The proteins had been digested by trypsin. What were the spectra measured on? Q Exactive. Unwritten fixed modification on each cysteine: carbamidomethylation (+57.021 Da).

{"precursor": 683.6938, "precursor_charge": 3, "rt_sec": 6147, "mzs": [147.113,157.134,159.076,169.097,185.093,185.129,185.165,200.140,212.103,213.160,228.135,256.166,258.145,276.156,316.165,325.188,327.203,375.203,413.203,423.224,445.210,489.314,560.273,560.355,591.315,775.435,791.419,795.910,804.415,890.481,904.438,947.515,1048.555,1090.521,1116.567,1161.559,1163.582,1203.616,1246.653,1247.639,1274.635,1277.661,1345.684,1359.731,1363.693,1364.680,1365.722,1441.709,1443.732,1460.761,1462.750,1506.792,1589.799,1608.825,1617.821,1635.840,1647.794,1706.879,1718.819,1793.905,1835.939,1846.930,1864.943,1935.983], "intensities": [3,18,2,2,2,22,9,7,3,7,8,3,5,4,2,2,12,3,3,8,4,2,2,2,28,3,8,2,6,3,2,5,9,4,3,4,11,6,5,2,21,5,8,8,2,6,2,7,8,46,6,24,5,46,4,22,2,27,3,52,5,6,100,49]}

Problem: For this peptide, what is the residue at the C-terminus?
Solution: Lysine (K)

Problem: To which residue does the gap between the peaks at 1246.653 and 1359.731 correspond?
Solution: For a gap of 113.078, the match is leucine or isoleucine (L/I), with residue mass 113.084.

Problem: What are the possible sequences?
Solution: LAASAEFIERADALPAFEK
Assignment confidence: 0.99

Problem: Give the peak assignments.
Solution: y1 at 147.113, y2 at 276.156, y3 at 423.224, y5 at 591.315, y7 at 775.435, y11 at 1246.653, y12 at 1359.731, y13 at 1506.792, y14 at 1635.840, y15 at 1706.879, y16 at 1793.905, y17 at 1864.943, y18 at 1935.983, b2 at 185.129, b3 at 256.166, b12 at 1274.635, b13 at 1345.684, y2-H2O at 258.145, y14-H2O at 1617.821, y17-H2O at 1846.930, b4-H2O at 325.188, a2 at 157.134, int AS at 159.076, int PA at 169.097, int PAF at 316.165, int PAFE at 445.210
Probable second peptide in the scan: VLNIFPSIDTGVCAASVRK (3+), giving b2 at 213.160, b3 at 327.203, y4 at 489.314, y5 at 560.355, y7 at 791.419, y9 at 947.515, y10 at 1048.555, y11 at 1163.582, y13 at 1363.693, y14 at 1460.761